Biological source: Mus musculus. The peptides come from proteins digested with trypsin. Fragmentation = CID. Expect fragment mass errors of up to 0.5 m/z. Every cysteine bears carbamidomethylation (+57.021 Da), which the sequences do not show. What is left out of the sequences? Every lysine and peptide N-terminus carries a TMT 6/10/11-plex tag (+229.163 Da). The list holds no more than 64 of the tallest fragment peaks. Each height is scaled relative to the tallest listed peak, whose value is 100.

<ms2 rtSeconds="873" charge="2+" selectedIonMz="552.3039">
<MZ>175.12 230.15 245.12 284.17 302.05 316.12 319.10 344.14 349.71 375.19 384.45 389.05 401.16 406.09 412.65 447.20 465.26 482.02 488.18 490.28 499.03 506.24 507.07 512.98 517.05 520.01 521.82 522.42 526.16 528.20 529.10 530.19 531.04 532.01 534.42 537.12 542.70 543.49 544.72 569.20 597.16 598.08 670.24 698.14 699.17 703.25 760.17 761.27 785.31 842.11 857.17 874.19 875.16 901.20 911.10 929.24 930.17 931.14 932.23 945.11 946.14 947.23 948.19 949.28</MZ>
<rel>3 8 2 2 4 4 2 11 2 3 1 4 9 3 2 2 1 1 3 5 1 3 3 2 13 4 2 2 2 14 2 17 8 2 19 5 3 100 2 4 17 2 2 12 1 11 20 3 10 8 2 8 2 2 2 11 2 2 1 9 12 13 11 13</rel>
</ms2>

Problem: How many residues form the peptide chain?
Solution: The peptide is 9 residues long.

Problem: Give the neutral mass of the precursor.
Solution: Multiplying (m/z − 1.00728) by 2 gives a neutral mass of 1102.593 Da.

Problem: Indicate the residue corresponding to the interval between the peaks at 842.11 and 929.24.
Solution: With a residue mass of 87.03, serine (S) matches the gap of 87.13.

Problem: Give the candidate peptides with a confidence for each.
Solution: {"NGPVTSGSR": "secure"}

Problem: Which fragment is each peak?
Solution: prec-H2O^2 = 543.49; y8 = 760.17; b4 = 597.16; b5 = 698.14; b8 = 929.24; b1 = 344.14; y7 = 703.25; b6 = 785.31; b2 = 401.16; b7 = 842.11; y4-NH3 = 389.05; a1 = 316.12; y3-NH3 = 302.05; a4 = 569.20; y1 = 175.12; y8 M+1 = 761.27; y4 = 406.09; b8 M+1 = 930.17; b4 M+1 = 598.08; b5 M+1 = 699.17